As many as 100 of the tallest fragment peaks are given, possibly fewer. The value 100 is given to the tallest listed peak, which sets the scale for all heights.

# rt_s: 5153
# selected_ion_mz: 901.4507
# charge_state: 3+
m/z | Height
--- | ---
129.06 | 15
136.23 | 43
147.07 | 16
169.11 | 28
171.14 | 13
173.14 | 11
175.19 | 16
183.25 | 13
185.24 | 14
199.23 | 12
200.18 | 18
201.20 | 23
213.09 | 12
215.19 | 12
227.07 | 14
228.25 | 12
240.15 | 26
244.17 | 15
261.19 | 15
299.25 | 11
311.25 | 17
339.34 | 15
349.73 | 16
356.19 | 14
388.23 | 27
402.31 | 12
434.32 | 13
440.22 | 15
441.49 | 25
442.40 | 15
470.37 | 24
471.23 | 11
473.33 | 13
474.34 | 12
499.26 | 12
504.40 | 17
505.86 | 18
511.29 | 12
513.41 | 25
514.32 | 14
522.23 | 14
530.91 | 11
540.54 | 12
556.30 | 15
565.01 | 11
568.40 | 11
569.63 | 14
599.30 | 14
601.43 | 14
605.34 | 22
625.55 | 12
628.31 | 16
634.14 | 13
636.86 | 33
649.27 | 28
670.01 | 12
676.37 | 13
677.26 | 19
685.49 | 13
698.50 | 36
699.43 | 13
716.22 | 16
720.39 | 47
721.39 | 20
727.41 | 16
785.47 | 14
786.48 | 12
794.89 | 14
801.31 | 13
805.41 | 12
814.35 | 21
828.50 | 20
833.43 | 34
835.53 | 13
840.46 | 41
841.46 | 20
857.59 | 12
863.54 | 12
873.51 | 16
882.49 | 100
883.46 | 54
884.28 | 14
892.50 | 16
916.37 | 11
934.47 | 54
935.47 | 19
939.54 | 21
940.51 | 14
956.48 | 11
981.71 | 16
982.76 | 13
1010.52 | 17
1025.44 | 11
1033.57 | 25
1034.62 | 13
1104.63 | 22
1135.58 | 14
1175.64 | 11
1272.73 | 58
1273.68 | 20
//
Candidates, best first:
* FHANEAGIVAQ[Deamidated]AGYPAAVTIATNMAGR: 70%
* FHANEAGIVAQAGYPAAVTIATNMAGR isolated at M+1: 5%
Neutral mass: 2701.330 Da
Assigned peaks, assuming the first:
- y1, 175.19
- y4, 434.32
- y6, 649.27
- y7, 720.39
- y8, 833.43
- y9, 934.47
- y10, 1033.57
- y11, 1104.63
- y12, 1175.64
- y13, 1272.73
- y13(2+), 636.86
- y18(2+), 882.49
- b3, 356.19
- b5, 599.30
- b7, 727.41
- b8, 840.46
- b9, 939.54
- b10, 1010.52
- b10(2+), 505.86
- b17(2+), 835.53
- y2-NH3, 215.19
- b9(2+) or b4, 470.37
- imm. Y, 136.23
- y7 13C, 721.39
- b8 13C, 841.46
- b9 13C, 940.51
- y10 13C, 1034.62
- y13 13C, 1273.68

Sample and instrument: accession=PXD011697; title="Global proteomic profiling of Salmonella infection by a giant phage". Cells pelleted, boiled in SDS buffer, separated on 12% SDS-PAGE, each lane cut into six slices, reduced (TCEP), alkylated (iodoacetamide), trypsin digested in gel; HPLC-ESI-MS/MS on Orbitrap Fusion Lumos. Recorded for this sample: organism: Salmonella enterica serovar Typhimurium; material: cells; medium: M9CA medium with glucose. The proteins were cleaved with trypsin. Spectrometer: Orbitrap Fusion Lumos. Expect fragment mass errors of up to 0.5 m/z.